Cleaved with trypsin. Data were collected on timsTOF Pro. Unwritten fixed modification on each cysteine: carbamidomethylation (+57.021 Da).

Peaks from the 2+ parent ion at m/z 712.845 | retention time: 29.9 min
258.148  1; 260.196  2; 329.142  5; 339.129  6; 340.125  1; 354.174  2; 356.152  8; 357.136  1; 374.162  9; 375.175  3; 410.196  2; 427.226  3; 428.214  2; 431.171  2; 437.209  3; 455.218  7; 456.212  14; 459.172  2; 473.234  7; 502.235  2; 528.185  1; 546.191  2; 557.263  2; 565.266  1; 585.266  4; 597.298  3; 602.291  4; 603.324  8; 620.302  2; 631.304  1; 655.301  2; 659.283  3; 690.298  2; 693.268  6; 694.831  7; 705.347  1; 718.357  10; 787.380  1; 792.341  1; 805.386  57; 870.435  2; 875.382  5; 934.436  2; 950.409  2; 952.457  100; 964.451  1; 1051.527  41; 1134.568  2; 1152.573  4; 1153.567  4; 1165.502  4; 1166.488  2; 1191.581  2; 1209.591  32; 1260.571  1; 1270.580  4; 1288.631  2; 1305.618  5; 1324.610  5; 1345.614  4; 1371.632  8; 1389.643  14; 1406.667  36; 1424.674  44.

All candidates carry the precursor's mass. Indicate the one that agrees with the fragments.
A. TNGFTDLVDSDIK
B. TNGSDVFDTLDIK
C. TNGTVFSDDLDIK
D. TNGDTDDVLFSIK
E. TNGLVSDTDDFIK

TNGTVFSDDLDIK (C).

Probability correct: 99%
Peak assignments: 260.20: y2, 603.32: y5, 718.36: y6, 805.39: y7, 952.46: y8, 1051.53: y9, 1152.57: y10, 1209.59: y11, 374.16: b4, 473.23: b5, 620.30: b6, 1165.50: b11, 787.38: y7-H2O, 934.44: y8-H2O, 1134.57: y10-H2O, 1191.58: y11-H2O, 1305.62: y12-H2O, 356.15: b4-H2O, 357.14: b4-NH3, 455.22: b5-H2O, 456.21: b5-NH3, 602.29: b6-H2O, 690.30: b7-NH3, 1260.57: b12-H2O, 1424.67: parent, 459.17: internal-DDLD, 1153.57: y10 13C